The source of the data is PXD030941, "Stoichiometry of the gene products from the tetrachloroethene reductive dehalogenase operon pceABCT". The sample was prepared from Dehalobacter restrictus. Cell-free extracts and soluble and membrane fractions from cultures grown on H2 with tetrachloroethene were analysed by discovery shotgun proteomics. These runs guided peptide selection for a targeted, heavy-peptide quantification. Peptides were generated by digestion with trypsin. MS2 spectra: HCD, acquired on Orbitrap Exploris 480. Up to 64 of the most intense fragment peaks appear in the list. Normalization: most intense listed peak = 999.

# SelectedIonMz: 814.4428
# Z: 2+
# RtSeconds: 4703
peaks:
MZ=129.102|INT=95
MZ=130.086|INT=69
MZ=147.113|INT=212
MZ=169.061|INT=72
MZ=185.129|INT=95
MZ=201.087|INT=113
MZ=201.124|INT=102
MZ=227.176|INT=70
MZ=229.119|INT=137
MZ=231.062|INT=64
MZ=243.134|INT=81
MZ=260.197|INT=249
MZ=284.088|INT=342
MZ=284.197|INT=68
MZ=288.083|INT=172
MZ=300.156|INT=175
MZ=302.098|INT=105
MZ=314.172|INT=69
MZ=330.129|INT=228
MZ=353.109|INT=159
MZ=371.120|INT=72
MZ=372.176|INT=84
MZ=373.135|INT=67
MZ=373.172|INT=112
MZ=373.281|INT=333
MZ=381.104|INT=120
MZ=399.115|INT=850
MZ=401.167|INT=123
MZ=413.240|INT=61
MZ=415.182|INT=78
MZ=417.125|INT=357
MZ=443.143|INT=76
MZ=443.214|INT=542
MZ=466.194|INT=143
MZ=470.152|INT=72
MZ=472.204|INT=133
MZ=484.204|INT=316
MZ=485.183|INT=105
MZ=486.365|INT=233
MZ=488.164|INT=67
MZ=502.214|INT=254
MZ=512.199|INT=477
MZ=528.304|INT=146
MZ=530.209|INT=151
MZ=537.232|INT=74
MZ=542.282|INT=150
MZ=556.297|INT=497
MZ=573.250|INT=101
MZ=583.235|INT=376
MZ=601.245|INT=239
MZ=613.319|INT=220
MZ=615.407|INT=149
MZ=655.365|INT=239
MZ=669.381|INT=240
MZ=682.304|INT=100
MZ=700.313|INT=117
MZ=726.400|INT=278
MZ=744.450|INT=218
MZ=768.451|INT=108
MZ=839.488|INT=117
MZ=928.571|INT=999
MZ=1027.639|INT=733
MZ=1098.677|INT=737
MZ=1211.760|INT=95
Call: EGDDLAVLAEEIILK (99%)
Modified residues: none; Mass error: -0.4 ppm; Bonds covered: 11 of 14; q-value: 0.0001; Protein: Protein-glutamate methylesterase/protein-glutamine glutaminase (cheB, A0A857DMB8); Position in protein: 116-130; Protein's organism: Dehalobacter restrictus; Observed mass: 1626.871 Da
Annotation:
y1	147.113
y2	260.197
y3	373.281
y4	486.365
y5	615.407
y6	744.450
y8	928.571
y9	1027.639
y10	1098.677
y11	1211.760
b3	302.098
b4	417.125
b5	530.209
b6	601.245
b7	700.313
y1-H2O	129.102
y1-NH3	130.086
b2-H2O	169.061
b3-H2O	284.088
b4-H2O	399.115
b5-H2O	512.199
b6-H2O	583.235
b7-H2O	682.304
a5	502.214
a6	573.250
int LA	185.129
int AE	201.087
int DL-CO	201.124
int II	227.176
int DL	229.119
int DD	231.062
int EI	243.134
int LAV	284.197
int GDD	288.083
int DLA	300.156
int LAE	314.172
int AEE	330.129
int EEI	372.176
int GDDL	401.167
int VLAE	413.240
int DDLA	415.182
int LAEE	443.214